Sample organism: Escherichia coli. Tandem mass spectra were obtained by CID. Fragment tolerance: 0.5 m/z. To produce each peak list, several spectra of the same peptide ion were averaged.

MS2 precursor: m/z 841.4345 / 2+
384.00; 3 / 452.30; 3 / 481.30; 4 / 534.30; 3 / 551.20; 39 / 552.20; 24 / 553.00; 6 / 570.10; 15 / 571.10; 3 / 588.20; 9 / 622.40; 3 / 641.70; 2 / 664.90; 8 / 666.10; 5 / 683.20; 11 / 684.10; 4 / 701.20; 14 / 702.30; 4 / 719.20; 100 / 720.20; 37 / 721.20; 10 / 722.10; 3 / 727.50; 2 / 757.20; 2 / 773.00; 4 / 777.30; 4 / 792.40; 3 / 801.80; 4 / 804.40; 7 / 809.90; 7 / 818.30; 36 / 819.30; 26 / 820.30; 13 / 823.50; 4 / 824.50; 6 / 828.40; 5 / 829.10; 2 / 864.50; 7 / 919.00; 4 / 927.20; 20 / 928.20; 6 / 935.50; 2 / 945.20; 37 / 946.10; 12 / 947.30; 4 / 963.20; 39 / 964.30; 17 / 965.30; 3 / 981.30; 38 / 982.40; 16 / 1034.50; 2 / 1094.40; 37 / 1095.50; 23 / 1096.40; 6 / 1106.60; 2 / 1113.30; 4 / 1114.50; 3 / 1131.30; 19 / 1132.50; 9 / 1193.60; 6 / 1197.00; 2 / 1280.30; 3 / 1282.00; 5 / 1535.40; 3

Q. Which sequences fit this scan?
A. TGATASVIYVPAPFC[Carbamidomethyl]K - 99%

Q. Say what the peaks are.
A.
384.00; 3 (b5-H2O) / 452.30; 3 (?) / 481.30; 4 (?) / 534.30; 3 (?) / 551.20; 39 (y4) / 552.20; 24 (?) / 553.00; 6 (?) / 570.10; 15 (b7-H2O) / 571.10; 3 (?) / 588.20; 9 (b7) / 622.40; 3 (?) / 641.70; 2 (?) / 664.90; 8 (?) / 666.10; 5 (?) / 683.20; 11 (b8-H2O) / 684.10; 4 (b8-H2O iso1) / 701.20; 14 (b8 or y6-H2O) / 702.30; 4 (?) / 719.20; 100 (y6) / 720.20; 37 (y6 iso1) / 721.20; 10 (?) / 722.10; 3 (?) / 727.50; 2 (?) / 757.20; 2 (?) / 773.00; 4 (?) / 777.30; 4 (?) / 792.40; 3 (?) / 801.80; 4 (?) / 804.40; 7 (?) / 809.90; 7 (?) / 818.30; 36 (y7) / 819.30; 26 (?) / 820.30; 13 (?) / 823.50; 4 (?) / 824.50; 6 (?) / 828.40; 5 (?) / 829.10; 2 (?) / 864.50; 7 (?) / 919.00; 4 (?) / 927.20; 20 (?) / 928.20; 6 (?) / 935.50; 2 (?) / 945.20; 37 (?) / 946.10; 12 (?) / 947.30; 4 (?) / 963.20; 39 (b10) / 964.30; 17 (?) / 965.30; 3 (?) / 981.30; 38 (y8) / 982.40; 16 (y8 iso1) / 1034.50; 2 (?) / 1094.40; 37 (y9) / 1095.50; 23 (y9 iso1) / 1096.40; 6 (?) / 1106.60; 2 (?) / 1113.30; 4 (?) / 1114.50; 3 (?) / 1131.30; 19 (b12) / 1132.50; 9 (b12 iso1) / 1193.60; 6 (y10) / 1197.00; 2 (?) / 1280.30; 3 (?) / 1282.00; 5 (?) / 1535.40; 3 (?)

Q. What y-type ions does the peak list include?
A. y4, y6, y7, y8, y9 and y10.

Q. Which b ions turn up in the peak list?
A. b7, b10 and b12.